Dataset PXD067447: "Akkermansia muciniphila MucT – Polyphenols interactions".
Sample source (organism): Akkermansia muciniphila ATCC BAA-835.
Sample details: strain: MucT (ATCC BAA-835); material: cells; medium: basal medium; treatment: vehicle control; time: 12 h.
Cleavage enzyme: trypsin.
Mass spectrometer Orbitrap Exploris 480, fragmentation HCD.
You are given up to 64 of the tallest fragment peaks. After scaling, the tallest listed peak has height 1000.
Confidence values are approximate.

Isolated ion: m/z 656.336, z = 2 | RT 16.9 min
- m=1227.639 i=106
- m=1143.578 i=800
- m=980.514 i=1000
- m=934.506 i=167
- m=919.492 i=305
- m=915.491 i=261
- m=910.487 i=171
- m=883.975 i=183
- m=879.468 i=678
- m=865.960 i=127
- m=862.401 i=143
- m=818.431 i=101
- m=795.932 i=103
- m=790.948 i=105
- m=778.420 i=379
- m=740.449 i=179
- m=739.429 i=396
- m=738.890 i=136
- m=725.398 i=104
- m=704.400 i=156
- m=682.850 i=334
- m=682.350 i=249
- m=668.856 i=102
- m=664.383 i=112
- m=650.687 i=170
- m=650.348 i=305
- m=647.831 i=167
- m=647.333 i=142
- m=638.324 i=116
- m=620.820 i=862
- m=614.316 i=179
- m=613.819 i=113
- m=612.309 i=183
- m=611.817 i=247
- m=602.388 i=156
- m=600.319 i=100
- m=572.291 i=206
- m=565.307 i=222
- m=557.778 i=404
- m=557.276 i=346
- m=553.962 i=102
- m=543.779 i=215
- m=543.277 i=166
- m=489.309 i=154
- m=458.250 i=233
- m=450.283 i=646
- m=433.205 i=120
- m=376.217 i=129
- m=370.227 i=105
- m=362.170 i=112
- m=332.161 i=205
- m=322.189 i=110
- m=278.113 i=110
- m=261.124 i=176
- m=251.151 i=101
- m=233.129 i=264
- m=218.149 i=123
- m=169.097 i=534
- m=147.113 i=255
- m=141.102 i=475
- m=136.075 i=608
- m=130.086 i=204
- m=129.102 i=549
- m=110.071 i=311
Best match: APYTTNVDFRK 99%
Chemical formula: C59H90N16O18; Monoisotopic mass: 1310.6619 Da; Share of listed intensity explained: 57%; Bonds covered: 9 of 10; Taxon: Akkermansia muciniphila; Observed mass: 1310.657 Da
Fragment annotation:
- m=1227.639 i=106 [?]
- m=1143.578 i=800 [y9+]
- m=980.514 i=1000 [y8+]
- m=934.506 i=167 [?]
- m=919.492 i=305 [?]
- m=915.491 i=261 [?]
- m=910.487 i=171 [?]
- m=883.975 i=183 [?]
- m=879.468 i=678 [y7+]
- m=865.960 i=127 [?]
- m=862.401 i=143 [b8+]
- m=818.431 i=101 [?]
- m=795.932 i=103 [?]
- m=790.948 i=105 [?]
- m=778.420 i=379 [y6+]
- m=740.449 i=179 [?]
- m=739.429 i=396 [?]
- m=738.890 i=136 [?]
- m=725.398 i=104 [?]
- m=704.400 i=156 [?]
- m=682.850 i=334 [?]
- m=682.350 i=249 [?]
- m=668.856 i=102 [?]
- m=664.383 i=112 [y5+]
- m=650.687 i=170 [?]
- m=650.348 i=305 [?]
- m=647.831 i=167 [precursor-NH3++]
- m=647.333 i=142 [precursor-H2O++]
- m=638.324 i=116 [?]
- m=620.820 i=862 [y10++]
- m=614.316 i=179 [?]
- m=613.819 i=113 [?]
- m=612.309 i=183 [y10-NH3++]
- m=611.817 i=247 [y10-H2O++]
- m=602.388 i=156 [?]
- m=600.319 i=100 [?]
- m=572.291 i=206 [y9++]
- m=565.307 i=222 [y4+]
- m=557.778 i=404 [?]
- m=557.276 i=346 [?]
- m=553.962 i=102 [?]
- m=543.779 i=215 [?]
- m=543.277 i=166 [?]
- m=489.309 i=154 [?]
- m=458.250 i=233 [?]
- m=450.283 i=646 [y3+]
- m=433.205 i=120 [b4+]
- m=376.217 i=129 [?]
- m=370.227 i=105 [?]
- m=362.170 i=112 [int PYT]
- m=332.161 i=205 [b3+]
- m=322.189 i=110 [?]
- m=278.113 i=110 [?]
- m=261.124 i=176 [int PY]
- m=251.151 i=101 [?]
- m=233.129 i=264 [int PY-CO]
- m=218.149 i=123 [?]
- m=169.097 i=534 [b2+]
- m=147.113 i=255 [y1+]
- m=141.102 i=475 [a2+]
- m=136.075 i=608 [imm Y]
- m=130.086 i=204 [y1-NH3+]
- m=129.102 i=549 [y1-H2O+]
- m=110.071 i=311 [?]